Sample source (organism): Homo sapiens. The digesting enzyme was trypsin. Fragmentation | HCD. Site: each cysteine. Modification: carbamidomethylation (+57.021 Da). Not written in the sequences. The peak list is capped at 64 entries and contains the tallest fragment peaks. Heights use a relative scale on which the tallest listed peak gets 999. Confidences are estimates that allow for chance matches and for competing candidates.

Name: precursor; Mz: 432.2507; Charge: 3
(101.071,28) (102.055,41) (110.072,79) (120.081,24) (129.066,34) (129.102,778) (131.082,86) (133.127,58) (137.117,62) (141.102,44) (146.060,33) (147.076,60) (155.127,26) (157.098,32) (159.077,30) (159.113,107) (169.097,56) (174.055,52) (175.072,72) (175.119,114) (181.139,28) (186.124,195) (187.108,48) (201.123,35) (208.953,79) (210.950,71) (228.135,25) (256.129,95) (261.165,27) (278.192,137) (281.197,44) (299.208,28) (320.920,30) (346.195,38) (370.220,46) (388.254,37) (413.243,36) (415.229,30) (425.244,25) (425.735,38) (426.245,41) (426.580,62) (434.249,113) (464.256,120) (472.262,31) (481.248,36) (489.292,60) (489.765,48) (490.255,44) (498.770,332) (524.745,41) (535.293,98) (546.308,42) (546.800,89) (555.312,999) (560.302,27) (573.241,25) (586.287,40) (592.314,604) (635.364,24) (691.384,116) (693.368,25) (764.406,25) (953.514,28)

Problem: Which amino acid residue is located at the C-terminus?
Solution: Arginine, written R.

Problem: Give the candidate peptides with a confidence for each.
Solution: GKLEQHLTGRR
Confidence in the match: 99%

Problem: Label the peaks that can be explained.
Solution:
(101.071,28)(imm. Q) (102.055,41)(imm. E) (110.072,79)(imm. H) (120.081,24)(n/a) (129.066,34)(n/a) (129.102,778)(n/a) (131.082,86)(int. TG-CO) (133.127,58)(n/a) (137.117,62)(n/a) (141.102,44)(b3-H2O²⁺) (146.060,33)(n/a) (147.076,60)(n/a) (155.127,26)(n/a) (157.098,32)(n/a) (159.077,30)(int. TG) (159.113,107)(n/a) (169.097,56)(b2-NH3) (174.055,52)(n/a) (175.072,72)(n/a) (175.119,114)(y1) (181.139,28)(n/a) (186.124,195)(b2) (187.108,48)(n/a) (201.123,35)(n/a) (208.953,79)(n/a) (210.950,71)(n/a) (228.135,25)(n/a) (256.129,95)(n/a) (261.165,27)(n/a) (278.192,137)(n/a) (281.197,44)(b3-H2O) (299.208,28)(b3) (320.920,30)(n/a) (346.195,38)(n/a) (370.220,46)(y6²⁺) (388.254,37)(n/a) (413.243,36)(y10³⁺) (415.229,30)(n/a) (425.244,25)(y7-H2O²⁺) (425.735,38)(y7-NH3²⁺) (426.245,41)(parent-H2O³⁺) (426.580,62)(parent-H2O³⁺ 13C) (434.249,113)(y7²⁺) (464.256,120)(n/a) (472.262,31)(y4-NH3) (481.248,36)(n/a) (489.292,60)(y4) (489.765,48)(y8-H2O²⁺) (490.255,44)(y8-NH3²⁺) (498.770,332)(y8²⁺) (524.745,41)(n/a) (535.293,98)(n/a) (546.308,42)(y9-H2O²⁺) (546.800,89)(y9-NH3²⁺) (555.312,999)(y9²⁺) (560.302,27)(n/a) (573.241,25)(n/a) (586.287,40)(n/a) (592.314,604)(n/a) (635.364,24)(n/a) (691.384,116)(n/a) (693.368,25)(b6) (764.406,25)(n/a) (953.514,28)(n/a)